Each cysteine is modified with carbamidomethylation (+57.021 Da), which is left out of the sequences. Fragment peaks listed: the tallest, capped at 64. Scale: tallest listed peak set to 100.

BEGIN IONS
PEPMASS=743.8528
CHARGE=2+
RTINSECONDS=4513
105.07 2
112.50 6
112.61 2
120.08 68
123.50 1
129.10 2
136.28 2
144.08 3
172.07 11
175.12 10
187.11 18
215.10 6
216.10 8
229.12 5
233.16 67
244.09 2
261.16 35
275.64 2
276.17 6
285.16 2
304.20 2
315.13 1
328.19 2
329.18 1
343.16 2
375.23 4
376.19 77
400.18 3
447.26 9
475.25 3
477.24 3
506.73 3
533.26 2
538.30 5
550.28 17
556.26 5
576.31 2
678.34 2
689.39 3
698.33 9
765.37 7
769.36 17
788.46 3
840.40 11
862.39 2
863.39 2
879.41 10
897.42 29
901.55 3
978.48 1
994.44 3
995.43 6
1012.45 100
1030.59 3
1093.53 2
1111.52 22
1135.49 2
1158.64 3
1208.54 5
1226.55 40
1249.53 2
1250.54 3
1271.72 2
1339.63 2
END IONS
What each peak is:
m/z 175.12: y1
m/z 276.17: y2
m/z 375.23: y3
m/z 538.30: y4
m/z 698.33: y5
m/z 769.36: y6
m/z 840.40: y7
m/z 897.42: y8
m/z 1012.45: y9
m/z 506.73: y9 2+
m/z 1111.52: y10
m/z 556.26: y10 2+
m/z 1226.55: y11
m/z 1339.63: y12
m/z 261.16: b2
m/z 376.19: b3
m/z 475.25: b4
m/z 879.41: y8-H2O
m/z 994.44: y9-H2O
m/z 995.43: y9-NH3
m/z 1208.54: y11-H2O
m/z 233.16: a2
m/z 447.26: a4
m/z 187.11: DV-CO internal
m/z 215.10: DV internal
m/z 229.12: LD internal
m/z 244.09: N(+0.98)GA internal
m/z 315.13: N(+0.98)GAA internal
m/z 328.19: LDV internal
m/z 343.16: VN(+0.98)GA internal
m/z 120.08: imm(F)
Best candidate: FLDVN(+0.98)GAACYVTR (99%)
Modified residues: deamidation on N5
Molecular formula: C65H99N17O21S
Share of listed intensity explained: 84%
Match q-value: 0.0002
Protein match: Aminomethyltransferase, mitochondrial (AXG93_1474s1190, A0A176WBQ4)
Species: Marchantia polymorpha
Precursor neutral mass: 1485.691 Da

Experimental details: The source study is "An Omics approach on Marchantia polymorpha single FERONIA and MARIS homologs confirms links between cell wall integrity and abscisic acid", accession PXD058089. The origin of the sample is Marchantia polymorpha. Conditions of this sample: run type: fraction series; material: thallus with rhizoids; pooled conditions: Tak-1, Tak-2, Mpfer-1, Mpmri-1; extract: strong cation exchange fractionation; fraction: SCX fraction 7. For digestion, trypsin was used. Tandem mass spectra were obtained on Q Exactive Plus by means of HCD fragmentation.